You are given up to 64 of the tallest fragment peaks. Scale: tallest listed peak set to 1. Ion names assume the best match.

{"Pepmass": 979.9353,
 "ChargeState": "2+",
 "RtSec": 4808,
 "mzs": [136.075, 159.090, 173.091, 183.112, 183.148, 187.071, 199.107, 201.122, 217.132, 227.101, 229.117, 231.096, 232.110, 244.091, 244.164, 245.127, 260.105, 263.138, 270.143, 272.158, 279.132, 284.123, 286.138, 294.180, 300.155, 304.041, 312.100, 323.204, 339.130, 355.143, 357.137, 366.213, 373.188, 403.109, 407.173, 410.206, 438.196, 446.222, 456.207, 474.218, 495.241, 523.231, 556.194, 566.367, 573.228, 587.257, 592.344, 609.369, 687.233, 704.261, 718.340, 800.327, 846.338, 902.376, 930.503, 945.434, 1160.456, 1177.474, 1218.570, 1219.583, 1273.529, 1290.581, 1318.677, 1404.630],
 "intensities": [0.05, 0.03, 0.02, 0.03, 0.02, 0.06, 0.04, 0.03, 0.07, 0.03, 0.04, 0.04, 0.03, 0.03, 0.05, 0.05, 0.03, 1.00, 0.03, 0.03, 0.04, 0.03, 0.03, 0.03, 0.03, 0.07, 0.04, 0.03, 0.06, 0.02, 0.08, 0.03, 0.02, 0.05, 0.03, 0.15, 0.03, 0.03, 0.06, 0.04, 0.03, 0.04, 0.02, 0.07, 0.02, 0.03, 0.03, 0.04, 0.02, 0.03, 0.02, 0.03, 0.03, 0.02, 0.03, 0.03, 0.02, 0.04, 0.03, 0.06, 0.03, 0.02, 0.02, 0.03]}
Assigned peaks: 263.138 [y2], 410.206 [y3], 187.071 [b2], 474.218 [b5], 1177.474 [b13], 245.127 [y2-H2O], 357.137 [b4-H2O], 456.207 [b5-H2O], 1160.456 [b13-NH3], 1273.529 [b14-NH3], 446.222 [a5], 183.112 [internal TV-H2O], 201.122 [internal TV], 232.110 [internal C(cam)V-CO], 260.105 [internal C(cam)V], 300.155 [internal GEL], 373.188 [internal LC(cam)V], 407.173 [internal C(cam)VF]
Peptide call: ADSTVMGGNSAGELC(cam)VFPF
ID confidence: very likely, 90%
Competing matches: none
Chemical formula: C84H127N21O29S2 | Monoisotopic mass: 1957.8550 Da | Organism: Homo sapiens | Termini: one end was not made by the enzyme

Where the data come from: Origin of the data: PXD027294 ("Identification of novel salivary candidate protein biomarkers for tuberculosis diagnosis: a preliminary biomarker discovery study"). This one is from Homo sapiens. Sample conditions: material: saliva. Digested with trypsin. Precursors were fragmented using HCD; instrument: Q Exactive.